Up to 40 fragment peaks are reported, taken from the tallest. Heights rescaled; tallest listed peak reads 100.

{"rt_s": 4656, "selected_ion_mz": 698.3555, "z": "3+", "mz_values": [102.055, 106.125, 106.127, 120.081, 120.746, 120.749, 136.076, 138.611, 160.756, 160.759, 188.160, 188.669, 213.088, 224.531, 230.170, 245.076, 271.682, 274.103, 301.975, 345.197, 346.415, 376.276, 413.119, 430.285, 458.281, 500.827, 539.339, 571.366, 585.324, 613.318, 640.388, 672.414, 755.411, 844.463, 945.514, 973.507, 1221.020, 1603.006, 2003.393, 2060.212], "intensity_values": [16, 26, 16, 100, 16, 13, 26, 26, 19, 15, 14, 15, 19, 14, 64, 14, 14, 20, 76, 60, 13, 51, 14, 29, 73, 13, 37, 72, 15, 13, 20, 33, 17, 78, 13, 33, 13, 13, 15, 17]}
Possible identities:
- [TMT6plex]-DIITGDEM[Oxidation]FADTYK[TMT6plex]	firm, 99%
Chemical formula: C87[13C]8H147N17[15N]2O31S
Monoisotopic mass: 2092.0440 Da
Precursor mass error: +0.3 ppm
Share of listed intensity explained: 65%
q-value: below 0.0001
Neutral mass: 2092.045 Da
Residues whose order the peaks leave open: G5-D6, M8-A10
Peaks accounted for:
376.28,y1
539.34,y2
640.39,y3
755.41,y4
345.20,b1
458.28,b2
571.37,b3
672.41,b4
844.46,b6
973.51,b7
430.29,a2
945.51,a7
245.08,internal-DE
274.10,internal-TGD
102.06,immonium E
120.08,immonium F
136.08,immonium Y
230.17,intact tag

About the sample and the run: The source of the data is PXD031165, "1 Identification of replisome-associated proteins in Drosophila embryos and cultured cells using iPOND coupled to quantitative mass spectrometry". The biological source of the sample is Drosophila melanogaster. The sample: material: whole embryos; time: 3-5 h after egg laying (post-MZT); extract: iPOND streptavidin pull-down of EdU-labelled nascent chromatin; multiplexed conditions: EdU pulse and thymidine chase replicates. Protein cleavage by trypsin. Precursors were fragmented using HCD.